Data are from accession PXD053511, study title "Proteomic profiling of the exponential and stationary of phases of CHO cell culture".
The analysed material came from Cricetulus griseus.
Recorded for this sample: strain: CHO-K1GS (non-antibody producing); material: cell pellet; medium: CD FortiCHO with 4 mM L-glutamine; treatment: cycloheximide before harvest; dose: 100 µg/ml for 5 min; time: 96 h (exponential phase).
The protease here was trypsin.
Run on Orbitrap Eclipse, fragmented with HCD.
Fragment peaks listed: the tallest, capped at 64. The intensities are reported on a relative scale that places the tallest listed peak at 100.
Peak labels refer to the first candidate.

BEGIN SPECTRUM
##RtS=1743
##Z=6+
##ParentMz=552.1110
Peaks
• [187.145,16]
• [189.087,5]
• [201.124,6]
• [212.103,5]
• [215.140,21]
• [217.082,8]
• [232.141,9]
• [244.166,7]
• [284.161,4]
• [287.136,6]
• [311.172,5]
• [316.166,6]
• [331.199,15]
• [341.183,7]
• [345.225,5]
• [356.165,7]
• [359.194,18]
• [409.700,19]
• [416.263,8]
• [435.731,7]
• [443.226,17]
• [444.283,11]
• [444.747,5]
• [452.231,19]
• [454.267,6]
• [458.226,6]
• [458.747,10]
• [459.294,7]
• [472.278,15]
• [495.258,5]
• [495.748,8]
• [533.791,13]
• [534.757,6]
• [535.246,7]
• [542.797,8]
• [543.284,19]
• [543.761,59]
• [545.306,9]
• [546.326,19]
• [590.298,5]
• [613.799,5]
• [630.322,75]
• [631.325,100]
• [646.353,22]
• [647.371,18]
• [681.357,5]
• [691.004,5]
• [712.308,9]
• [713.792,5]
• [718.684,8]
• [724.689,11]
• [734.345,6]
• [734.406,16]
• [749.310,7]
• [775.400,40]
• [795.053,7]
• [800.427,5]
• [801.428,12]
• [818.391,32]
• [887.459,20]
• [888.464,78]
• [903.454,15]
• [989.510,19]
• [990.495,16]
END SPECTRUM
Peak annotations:
m/z 244.166: y2
m/z 459.294: y4
m/z 546.326: y5
m/z 647.371: y6
m/z 734.406: y7
m/z 359.194: y7-NH3²⁺
m/z 212.103: b2-H2O
m/z 712.308: b6-NH3
m/z 356.165: b6-H2O²⁺
Proposed peptide: QTFTHNPLLQHNPNHPPNTPNSSSTSSKPK
Reliability: tentative, 60%
Runners-up: none close
Neutral mass: 3306.622 Da
Looks chimeric with: ITSGIPQTER, 2+, precursor 551.30. Ions: b2 215.140, b5 472.278, y5 630.322, y7 800.427, y8 887.459